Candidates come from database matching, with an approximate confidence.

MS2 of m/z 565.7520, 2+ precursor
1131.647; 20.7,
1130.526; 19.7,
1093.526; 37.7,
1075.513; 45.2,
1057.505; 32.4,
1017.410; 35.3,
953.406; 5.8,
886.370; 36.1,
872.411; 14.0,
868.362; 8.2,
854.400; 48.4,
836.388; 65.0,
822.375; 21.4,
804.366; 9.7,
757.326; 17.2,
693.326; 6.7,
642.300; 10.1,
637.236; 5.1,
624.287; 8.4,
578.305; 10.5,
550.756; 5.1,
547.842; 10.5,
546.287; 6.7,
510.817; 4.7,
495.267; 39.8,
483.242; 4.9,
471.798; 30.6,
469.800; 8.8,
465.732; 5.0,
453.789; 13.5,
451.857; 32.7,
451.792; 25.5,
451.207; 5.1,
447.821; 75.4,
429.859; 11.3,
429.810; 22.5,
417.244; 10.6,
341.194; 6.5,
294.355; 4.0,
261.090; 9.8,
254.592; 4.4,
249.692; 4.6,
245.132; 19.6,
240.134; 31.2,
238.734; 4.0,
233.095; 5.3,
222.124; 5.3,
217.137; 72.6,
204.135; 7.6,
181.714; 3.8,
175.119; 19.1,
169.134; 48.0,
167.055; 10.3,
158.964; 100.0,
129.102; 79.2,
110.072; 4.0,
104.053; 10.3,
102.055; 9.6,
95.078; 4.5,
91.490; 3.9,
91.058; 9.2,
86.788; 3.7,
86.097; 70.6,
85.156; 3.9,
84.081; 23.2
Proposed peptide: IMEDM[Oxidation]PGHGK
Confidence: confident, 99%
Elemental formula: C46H75N13O16S2 | Bonds covered: 7 of 9 | Organism: Nitrososphaera viennensis | Residues the ladder does not order: P6-G7, G9-K10
Annotation:
84.08 → imm. K-NH3
86.10 → imm. L/I
102.06 → imm. E
104.05 → imm. M
110.07 → imm. H
129.10 → y1-H2O
204.14 → y2
217.14 → a2
245.13 → b2
341.19 → y3
495.27 → y5
578.31 → y6-CH4SO
642.30 → y6
693.33 → y7-CH4SO
757.33 → y7
822.38 → y8-CH4SO
868.36 → y8-H2O
886.37 → y8
1017.41 → y9

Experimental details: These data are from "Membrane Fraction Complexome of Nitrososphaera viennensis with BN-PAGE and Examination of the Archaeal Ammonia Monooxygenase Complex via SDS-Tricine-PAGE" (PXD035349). The sample material stems from Nitrososphaera viennensis EN76. Experimental condition: strain: EN76; material: membrane fraction; medium: freshwater medium with ammonium chloride and pyruvate; setting: continuous bioreactor culture; extract: n-dodecyl-beta-D-maltoside solubilised membrane proteins, gel bands. Proteolytic enzyme: trypsin. The measurements were made on Q Exactive HF. Multiply charged fragments may be listed at their singly charged m/z, since the data were charge-deconvoluted.